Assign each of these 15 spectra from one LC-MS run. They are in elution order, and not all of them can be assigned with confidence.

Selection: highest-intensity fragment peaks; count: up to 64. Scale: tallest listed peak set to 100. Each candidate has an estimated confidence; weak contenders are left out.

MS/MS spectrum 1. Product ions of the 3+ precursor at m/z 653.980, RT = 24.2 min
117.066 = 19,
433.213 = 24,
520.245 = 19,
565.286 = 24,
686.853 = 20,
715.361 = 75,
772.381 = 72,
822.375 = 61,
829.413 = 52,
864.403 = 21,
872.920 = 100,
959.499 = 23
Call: GSASNNGSRPPLSSGASGGGSR
Certainty: 90%
Next best: none found
Modifications: none | Matched intensity: 96% | Backbone bonds with an ion: 9 of 21 | Residues the ladder does not order: G1-A3, S8-R9, P10-L12, S13-A16, G18-R22
Assigned peaks: 117.066 a2+, 433.213 y5+, 520.245 y6+, 565.286 y13++, 686.853 y15++, 715.361 y16++, 772.381 y17++, 822.375 y10+, 829.413 y18++, 864.403 y19-NH3++, 872.920 y19++

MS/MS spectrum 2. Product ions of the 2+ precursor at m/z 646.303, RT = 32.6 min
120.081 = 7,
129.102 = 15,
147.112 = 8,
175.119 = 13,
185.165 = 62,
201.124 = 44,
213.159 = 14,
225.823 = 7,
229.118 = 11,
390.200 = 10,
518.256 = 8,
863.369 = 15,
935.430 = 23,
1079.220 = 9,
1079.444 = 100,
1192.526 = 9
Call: VISETEDDVER
Certainty: 99%
Next best: none found
Modifications: none | Matched intensity: 78% | Backbone bonds with an ion: 5 of 10 | Residues the ladder does not order: S3-E4, T5-D7, D8-E10
Assigned peaks: 175.119 y1+, 185.165 a2+, 201.124 int IS, 213.159 b2+, 229.118 int VE, 518.256 y4+, 863.369 y7+, 1079.444 y9+, 1192.526 y10+

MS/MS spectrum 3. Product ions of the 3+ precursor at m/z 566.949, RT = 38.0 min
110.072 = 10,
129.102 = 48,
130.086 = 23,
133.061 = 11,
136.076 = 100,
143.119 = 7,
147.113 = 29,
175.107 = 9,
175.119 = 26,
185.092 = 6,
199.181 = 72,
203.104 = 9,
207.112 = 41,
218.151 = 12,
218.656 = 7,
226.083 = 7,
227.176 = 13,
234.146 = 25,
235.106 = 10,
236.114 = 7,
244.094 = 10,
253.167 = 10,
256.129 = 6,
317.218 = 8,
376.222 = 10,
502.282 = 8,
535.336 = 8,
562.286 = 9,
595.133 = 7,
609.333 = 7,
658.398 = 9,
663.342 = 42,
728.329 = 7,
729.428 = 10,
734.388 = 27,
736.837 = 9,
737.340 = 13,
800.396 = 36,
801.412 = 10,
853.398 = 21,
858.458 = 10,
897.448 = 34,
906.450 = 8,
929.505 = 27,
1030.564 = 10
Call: LLDQNDSIHTADAASK
Certainty: 90%
Next best: none found
Modifications: none | Matched intensity: 42% | Backbone bonds with an ion: 7 of 15 | Residues the ladder does not order: D3-I8, A11-D12
Assigned peaks: 110.072 imm H, 129.102 y1-H2O+, 130.086 y1-NH3+, 147.113 y1+, 199.181 a2+, 227.176 b2+, 234.146 y2+, 376.222 y4+, 562.286 y6+, 663.342 y7+, 728.329 y14-NH3++, 736.837 y14++, 737.340 y14++ isotope, 800.396 y8+

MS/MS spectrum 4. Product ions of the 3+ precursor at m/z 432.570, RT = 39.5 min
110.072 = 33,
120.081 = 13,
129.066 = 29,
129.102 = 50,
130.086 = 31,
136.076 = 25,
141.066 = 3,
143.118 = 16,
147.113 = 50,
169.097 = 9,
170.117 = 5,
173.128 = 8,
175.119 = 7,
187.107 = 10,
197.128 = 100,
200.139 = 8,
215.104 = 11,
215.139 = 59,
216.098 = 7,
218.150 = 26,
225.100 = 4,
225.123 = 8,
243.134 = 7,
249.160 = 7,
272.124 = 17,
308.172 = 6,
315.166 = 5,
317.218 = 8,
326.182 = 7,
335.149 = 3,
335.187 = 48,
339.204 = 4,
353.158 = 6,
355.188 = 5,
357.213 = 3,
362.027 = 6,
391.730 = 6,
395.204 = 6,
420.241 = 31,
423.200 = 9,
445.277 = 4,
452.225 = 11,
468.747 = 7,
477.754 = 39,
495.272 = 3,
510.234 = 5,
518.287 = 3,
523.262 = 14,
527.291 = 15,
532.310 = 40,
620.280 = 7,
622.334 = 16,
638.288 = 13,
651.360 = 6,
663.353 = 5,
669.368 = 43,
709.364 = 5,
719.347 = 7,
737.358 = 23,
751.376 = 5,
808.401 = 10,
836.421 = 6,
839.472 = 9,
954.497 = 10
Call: EIVDGIHSQVAK
Certainty: 99%
Next best: none found
Modifications: none | Matched intensity: 64% | Backbone bonds with an ion: 10 of 11 | Residues the ladder does not order: E1-I2
Assigned peaks: 110.072 imm H, 129.102 y1-H2O+, 130.086 y1-NH3+, 147.113 y1+, 187.107 int VD-CO, 200.139 y2-H2O+, 215.104 int VD, 215.139 a2+, 216.098 int SQ, 218.150 y2+, 225.100 int HS, 225.123 b2-H2O+, 243.134 b2+, 272.124 int VDG, 308.172 int GIH, 315.166 int SQV, 317.218 y3+, 326.182 y6-H2O++, 335.149 int HSQ-H2O, 335.187 y6++, 353.158 int HSQ, 391.730 y7++, 395.204 int GIHS, 420.241 y8++, 423.200 int DGIH, 445.277 y4+, 452.225 int HSQV, 468.747 y9-H2O++, 477.754 y9++, 518.287 y10-H2O++, 527.291 y10++, 532.310 y5+, 651.360 y6-H2O+, 669.368 y6+, 839.472 y8+, 954.497 y9+

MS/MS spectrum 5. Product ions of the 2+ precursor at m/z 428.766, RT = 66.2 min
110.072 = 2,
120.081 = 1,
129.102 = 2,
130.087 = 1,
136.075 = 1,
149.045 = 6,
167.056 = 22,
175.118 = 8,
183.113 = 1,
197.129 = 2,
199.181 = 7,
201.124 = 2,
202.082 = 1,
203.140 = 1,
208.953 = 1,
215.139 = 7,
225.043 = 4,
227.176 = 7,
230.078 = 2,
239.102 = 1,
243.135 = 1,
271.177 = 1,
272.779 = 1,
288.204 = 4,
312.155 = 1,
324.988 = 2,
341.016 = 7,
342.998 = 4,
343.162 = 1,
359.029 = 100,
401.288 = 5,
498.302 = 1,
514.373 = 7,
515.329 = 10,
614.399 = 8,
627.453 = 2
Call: NDLILLR
Certainty: 80%
Next best: NDILLLR [5%]; other [15%]
Leucine and isoleucine cannot be told apart here.
Assigned peaks (first sequence): 175.118 y1+, 202.082 a2+, 230.078 b2+, 271.177 y2-NH3+, 288.204 y2+, 343.162 b3+, 401.288 y3+, 514.373 y4+, 627.453 y5+

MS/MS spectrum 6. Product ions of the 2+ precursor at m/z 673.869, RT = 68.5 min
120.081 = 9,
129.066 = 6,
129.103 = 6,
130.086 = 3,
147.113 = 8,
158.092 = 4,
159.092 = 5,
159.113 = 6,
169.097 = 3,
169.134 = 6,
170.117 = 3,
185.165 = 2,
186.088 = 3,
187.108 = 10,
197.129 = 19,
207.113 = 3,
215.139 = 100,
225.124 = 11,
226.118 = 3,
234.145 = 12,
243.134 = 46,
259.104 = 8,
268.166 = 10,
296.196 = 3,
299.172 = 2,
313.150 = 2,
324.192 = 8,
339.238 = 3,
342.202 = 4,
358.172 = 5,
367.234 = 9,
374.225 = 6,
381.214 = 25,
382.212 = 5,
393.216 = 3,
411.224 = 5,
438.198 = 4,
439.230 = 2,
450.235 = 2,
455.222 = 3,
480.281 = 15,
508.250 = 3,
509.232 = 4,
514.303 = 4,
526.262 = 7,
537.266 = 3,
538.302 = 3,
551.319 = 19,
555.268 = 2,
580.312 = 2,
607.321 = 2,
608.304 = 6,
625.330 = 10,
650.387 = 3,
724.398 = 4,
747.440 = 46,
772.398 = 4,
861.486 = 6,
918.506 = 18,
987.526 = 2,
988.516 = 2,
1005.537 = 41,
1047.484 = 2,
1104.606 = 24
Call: EIVSGNPVAVFSK
Certainty: 99%
Next best: none found
Modifications: none | Matched intensity: 82% | Backbone bonds with an ion: 11 of 12 | Residues the ladder does not order: E1-I2
Assigned peaks: 120.081 imm F, 129.103 y1-H2O+, 130.086 y1-NH3+, 147.113 y1+, 159.113 int VS-CO, 169.097 int VS-H2O, 169.134 int PV-CO, 187.108 int VS, 197.129 int PV, 215.139 a2+, 225.124 b2-H2O+, 234.145 y2+, 243.134 b2+, 259.104 int SGN, 268.166 int PVA, 324.192 b3-H2O+, 342.202 b3+, 358.172 int VSGN, 367.234 int PVAV, 374.225 y7++, 381.214 y3+, 411.224 b4-H2O+, 480.281 y4+, 514.303 int PVAVF, 551.319 y5+, 650.387 y6+, 747.440 y7+, 861.486 y8+, 918.506 y9+, 987.526 y10-H2O+, 988.516 y10-NH3+, 1005.537 y10+, 1104.606 y11+

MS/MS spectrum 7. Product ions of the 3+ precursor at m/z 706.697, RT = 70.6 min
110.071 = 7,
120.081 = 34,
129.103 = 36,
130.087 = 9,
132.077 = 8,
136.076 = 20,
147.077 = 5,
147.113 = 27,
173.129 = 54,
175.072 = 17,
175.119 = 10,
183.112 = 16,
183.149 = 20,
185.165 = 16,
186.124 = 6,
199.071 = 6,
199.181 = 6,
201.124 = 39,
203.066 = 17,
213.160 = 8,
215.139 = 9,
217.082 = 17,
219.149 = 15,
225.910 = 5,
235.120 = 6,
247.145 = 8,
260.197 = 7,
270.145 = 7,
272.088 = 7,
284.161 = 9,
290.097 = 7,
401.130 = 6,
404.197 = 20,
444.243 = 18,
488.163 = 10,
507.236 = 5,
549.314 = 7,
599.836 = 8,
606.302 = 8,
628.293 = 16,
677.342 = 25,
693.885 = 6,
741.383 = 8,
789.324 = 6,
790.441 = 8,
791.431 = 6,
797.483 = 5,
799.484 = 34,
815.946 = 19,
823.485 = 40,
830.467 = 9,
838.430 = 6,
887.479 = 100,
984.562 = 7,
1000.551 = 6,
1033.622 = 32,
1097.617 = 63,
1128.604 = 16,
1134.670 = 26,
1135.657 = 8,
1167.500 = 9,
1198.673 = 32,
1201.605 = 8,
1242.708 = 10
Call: ISSDSESTITPLPHM[Oxidation]FVIK
Certainty: 90%
Next best: none found
Modifications: oxidation on M15 | Matched intensity: 70% | Backbone bonds with an ion: 7 of 18 | Residues the ladder does not order: I1-S2, S3-I9, P13-V17
Assigned peaks: 110.071 imm H, 120.081 imm F, 129.103 y1-H2O+, 130.087 y1-NH3+, 147.077 int SS-CO, 147.113 y1+, 173.129 a2+, 175.072 int SS, 183.112 b2-H2O+, 185.165 int VI-CO, 199.071 int SE-H2O, 201.124 b2+, 203.066 int SD, 213.160 int VI, 215.139 int TI, 217.082 int SE, 219.149 int FV-CO, 235.120 int PH, 247.145 int FV, 260.197 y2+, 270.145 b3-H2O+, 272.088 int SSD-H2O, 290.097 int SSD, 444.243 y7++, 549.314 y9++, 599.836 y10++, 628.293 int PHM[Oxidation]FV, 789.324 b8-H2O+, 823.485 y7-CH4SO+, 887.479 y7+, 1000.551 y8+, 1033.622 y9-CH4SO+, 1097.617 y9+, 1134.670 y10-CH4SO+, 1198.673 y10+

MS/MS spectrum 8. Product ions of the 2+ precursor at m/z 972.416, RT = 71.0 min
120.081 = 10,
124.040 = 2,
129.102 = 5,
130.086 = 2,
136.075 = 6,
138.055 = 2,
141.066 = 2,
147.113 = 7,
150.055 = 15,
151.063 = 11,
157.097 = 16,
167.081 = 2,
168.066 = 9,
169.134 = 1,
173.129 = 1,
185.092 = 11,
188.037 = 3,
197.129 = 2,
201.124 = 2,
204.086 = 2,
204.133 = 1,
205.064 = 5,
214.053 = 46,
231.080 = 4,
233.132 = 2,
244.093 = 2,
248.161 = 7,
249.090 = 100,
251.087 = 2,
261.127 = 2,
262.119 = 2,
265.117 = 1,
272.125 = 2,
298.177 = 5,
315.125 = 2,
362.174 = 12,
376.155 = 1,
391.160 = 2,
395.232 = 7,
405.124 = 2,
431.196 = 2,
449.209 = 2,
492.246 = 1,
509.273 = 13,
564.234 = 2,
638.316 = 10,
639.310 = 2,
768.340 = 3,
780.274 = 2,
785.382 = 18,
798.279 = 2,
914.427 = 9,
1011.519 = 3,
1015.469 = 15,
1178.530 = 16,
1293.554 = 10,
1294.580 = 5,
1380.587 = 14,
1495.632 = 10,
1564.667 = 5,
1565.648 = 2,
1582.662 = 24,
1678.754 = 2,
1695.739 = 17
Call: TM[Oxidation]ISDSDYTEFENFTK
Certainty: 99%
Next best: none found
Modifications: oxidation on M2 | Matched intensity: 70% | Backbone bonds with an ion: 14 of 15 | Residues the ladder does not order: T1-M2
Assigned peaks: 120.081 imm F, 129.102 y1-H2O+, 130.086 y1-NH3+, 136.075 imm Y, 147.113 y1+, 173.129 int IS-CO, 185.092 b2-CH4SO+, 201.124 int IS, 231.080 b2-H2O+, 233.132 int M[Oxidation]I-CO, 244.093 int EN, 248.161 y2+, 249.090 b2+, 261.127 int M[Oxidation]I, 262.119 int NF, 265.117 int YT, 298.177 b3-CH4SO+, 362.174 b3+, 391.160 int FEN, 395.232 y3+, 405.124 int SDSD, 431.196 b4-H2O+, 449.209 b4+, 492.246 y4-NH3+, 509.273 y4+, 564.234 b5+, 638.316 y5+, 785.382 y6+, 914.427 y7+, 1015.469 y8+, 1178.530 y9+, 1293.554 y10+, 1380.587 y11+, 1495.632 y12+, 1565.648 y13-NH3+, 1582.662 y13+, 1695.739 y14+

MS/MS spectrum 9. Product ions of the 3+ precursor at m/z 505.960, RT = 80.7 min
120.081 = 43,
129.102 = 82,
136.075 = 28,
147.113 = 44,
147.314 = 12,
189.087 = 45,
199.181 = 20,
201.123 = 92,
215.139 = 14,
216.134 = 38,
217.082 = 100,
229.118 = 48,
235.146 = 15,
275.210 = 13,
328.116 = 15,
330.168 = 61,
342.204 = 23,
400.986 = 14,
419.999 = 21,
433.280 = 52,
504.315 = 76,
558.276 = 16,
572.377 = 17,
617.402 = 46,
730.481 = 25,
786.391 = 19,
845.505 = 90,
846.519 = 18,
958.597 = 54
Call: VESELLDLIAASKK
Certainty: 99%
Next best: none found
Modifications: none | Matched intensity: 81% | Backbone bonds with an ion: 9 of 13 | Residues the ladder does not order: V1-E2, S3-L5, A11-S12
Assigned peaks: 129.102 y1-H2O+, 147.113 y1+, 189.087 int ES-CO, 201.123 a2+, 216.134 int SK, 217.082 int ES, 229.118 b2+, 275.210 y2+, 330.168 int SEL, 342.204 int LLD, 433.280 y4+, 504.315 y5+, 558.276 b5+, 617.402 y6+, 730.481 y7+, 786.391 b7+, 845.505 y8+, 958.597 y9+

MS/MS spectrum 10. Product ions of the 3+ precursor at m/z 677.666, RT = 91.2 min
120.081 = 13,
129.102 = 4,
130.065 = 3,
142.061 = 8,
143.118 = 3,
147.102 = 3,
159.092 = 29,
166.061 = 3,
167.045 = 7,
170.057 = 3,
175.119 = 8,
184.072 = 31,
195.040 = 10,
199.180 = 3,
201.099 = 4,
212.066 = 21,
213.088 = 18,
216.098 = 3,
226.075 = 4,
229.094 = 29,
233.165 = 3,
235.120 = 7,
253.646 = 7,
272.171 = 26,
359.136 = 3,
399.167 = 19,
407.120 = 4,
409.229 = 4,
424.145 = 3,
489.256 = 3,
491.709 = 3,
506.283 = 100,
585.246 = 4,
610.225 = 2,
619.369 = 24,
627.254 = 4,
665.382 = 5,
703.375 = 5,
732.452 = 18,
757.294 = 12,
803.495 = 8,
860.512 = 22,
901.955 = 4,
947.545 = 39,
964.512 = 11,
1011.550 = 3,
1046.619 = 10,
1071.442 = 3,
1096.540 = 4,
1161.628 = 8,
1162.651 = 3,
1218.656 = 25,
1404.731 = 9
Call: NNPDWWGDVSGALLPHPR
Certainty: 99%
Next best: none found
Modifications: none | Matched intensity: 78% | Backbone bonds with an ion: 14 of 17 | Residues the ladder does not order: P3-W5
Assigned peaks: 159.092 imm W, 175.119 y1+, 201.099 a2+, 212.066 b2-NH3+, 213.088 int PD, 216.098 int SGA, 229.094 b2+, 235.120 int PH, 253.646 y4++, 272.171 y2+, 359.136 int WGD, 399.167 int PDW, 409.229 y3+, 424.145 b4-NH3+, 489.256 y4-NH3+, 506.283 y4+, 585.246 int PDWW, 610.225 b5-NH3+, 619.369 y5+, 627.254 b5+, 732.452 y6+, 757.294 int PDWWGD, 803.495 y7+, 860.512 y8+, 901.955 y16++, 947.545 y9+, 1046.619 y10+, 1161.628 y11+, 1218.656 y12+, 1404.731 y13+

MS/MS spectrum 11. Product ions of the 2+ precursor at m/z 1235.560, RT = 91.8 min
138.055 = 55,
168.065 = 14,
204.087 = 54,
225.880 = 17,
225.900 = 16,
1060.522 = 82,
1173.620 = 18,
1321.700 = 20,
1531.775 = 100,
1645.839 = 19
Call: ANEYAEM[Oxidation]NPNFLGC[Carbamidomethyl]AENALGIR
Certainty: 60%
Next best: other [40%]
Assigned peaks: 1060.522 y10+, 1173.620 y11+, 1531.775 y14+, 1645.839 y15+

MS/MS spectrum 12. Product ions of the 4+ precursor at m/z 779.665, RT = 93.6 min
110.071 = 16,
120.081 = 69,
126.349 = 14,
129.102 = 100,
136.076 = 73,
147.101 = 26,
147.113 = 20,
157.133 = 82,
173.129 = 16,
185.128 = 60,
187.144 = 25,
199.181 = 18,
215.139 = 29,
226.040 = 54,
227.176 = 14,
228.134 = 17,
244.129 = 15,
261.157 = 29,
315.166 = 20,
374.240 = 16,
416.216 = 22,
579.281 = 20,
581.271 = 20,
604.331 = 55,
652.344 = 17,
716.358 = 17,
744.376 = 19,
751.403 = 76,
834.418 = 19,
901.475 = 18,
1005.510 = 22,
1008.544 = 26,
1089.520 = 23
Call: ALADKYPSENLLLVTHGEGVGSIFTELNK
Certainty: 90%
Next best: none found
Modifications: none | Matched intensity: 70% | Backbone bonds with an ion: 9 of 28 | Residues the ladder does not order: A1-L2, A3-N10, L11-T15, H16-V20, G21-I23, T25-E26
Assigned peaks: 110.071 imm H, 120.081 imm F, 129.102 y1-H2O+, 136.076 imm Y, 147.113 y1+, 157.133 a2+, 185.128 b2+, 199.181 int LL-CO, 227.176 int LL, 228.134 int NL, 244.129 y2-NH3+, 261.157 y2+, 315.166 int ADK, 374.240 y3+, 604.331 y5+, 744.376 y14++, 751.403 y6+, 1008.544 y9+, 1089.520 b10+

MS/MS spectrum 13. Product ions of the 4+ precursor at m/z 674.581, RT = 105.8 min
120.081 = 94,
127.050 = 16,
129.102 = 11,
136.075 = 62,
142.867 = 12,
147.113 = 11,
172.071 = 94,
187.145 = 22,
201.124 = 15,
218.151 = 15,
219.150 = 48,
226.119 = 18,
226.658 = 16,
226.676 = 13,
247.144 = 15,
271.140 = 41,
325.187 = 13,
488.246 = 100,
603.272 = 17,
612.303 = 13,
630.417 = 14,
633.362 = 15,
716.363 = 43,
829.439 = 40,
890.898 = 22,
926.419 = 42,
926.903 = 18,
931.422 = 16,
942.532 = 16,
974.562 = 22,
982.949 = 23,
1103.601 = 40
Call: GNVVFTLLASFQKDEDGFDHQEAK
Certainty: 90%
Next best: none found
Modifications: none | Matched intensity: 48% | Backbone bonds with an ion: 9 of 23 | Residues the ladder does not order: G1-N2, V4-L7, S10-D16, G17-D19, H20-E22
Assigned peaks: 120.081 imm F, 129.102 y1-H2O+, 147.113 y1+, 172.071 b2+, 201.124 y2-NH3+, 218.151 y2+, 219.150 int VF-CO, 247.144 int VF, 271.140 b3+, 612.303 y5+, 890.898 y15++, 926.419 y16++, 931.422 y8+, 982.949 y17++
Another precursor seems to contribute: TQFNSVLYQLLLDPSER/3 at m/z 675.02, with 488.246 y4+, 603.272 y5+, 829.439 y7+, 942.532 y8+

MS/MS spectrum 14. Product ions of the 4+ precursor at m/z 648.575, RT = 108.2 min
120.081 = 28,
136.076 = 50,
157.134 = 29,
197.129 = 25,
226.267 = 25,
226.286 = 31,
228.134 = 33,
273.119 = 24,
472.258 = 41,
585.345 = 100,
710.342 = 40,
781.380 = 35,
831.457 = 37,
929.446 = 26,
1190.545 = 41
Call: VQMLLPVAIGDYTDFFASMHHAK
Certainty: 90%
Next best: none found
Modifications: none | Matched intensity: 69% | Backbone bonds with an ion: 6 of 22 | Residues the ladder does not order: V1-Q2, M3-L4, P6-T13, D14-F16, S18-K23
Assigned peaks: 120.081 imm F, 136.076 imm Y, 197.129 int PV, 228.134 b2+, 472.258 b4+, 585.345 b5+, 710.342 y6+, 781.380 y7+, 1190.545 y10+

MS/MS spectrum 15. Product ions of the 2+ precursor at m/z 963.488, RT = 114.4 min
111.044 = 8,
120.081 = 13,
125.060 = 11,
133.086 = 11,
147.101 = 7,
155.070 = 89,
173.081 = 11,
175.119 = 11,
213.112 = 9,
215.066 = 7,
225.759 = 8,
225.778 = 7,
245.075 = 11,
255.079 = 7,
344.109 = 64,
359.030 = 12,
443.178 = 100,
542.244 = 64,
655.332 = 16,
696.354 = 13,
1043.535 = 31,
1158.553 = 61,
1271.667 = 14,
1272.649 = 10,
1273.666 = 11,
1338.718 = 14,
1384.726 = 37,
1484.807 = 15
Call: [Acetyl]-GDEVVLLDTFVSVFGMR
Certainty: 99%
Next best: none found
Modifications: acetylation on the N-terminus | Matched intensity: 66% | Backbone bonds with an ion: 9 of 16 | Residues the ladder does not order: G1-D2, T9-V11, S12-M16
Assigned peaks: 120.081 imm F, 175.119 y1+, 215.066 b2+, 245.075 int DE, 344.109 b3+, 443.178 b4+, 542.244 b5+, 655.332 b6+, 696.354 y6+, 1043.535 y9+, 1158.553 y10+, 1271.667 y11+, 1384.726 y12+

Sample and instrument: The specimen is from Solanum lycopersicum. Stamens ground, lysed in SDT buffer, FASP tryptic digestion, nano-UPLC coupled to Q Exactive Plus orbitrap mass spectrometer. Sample details: strain: Micro-Tom; material: stamens from 10 mm floral buds. Protease used: trypsin.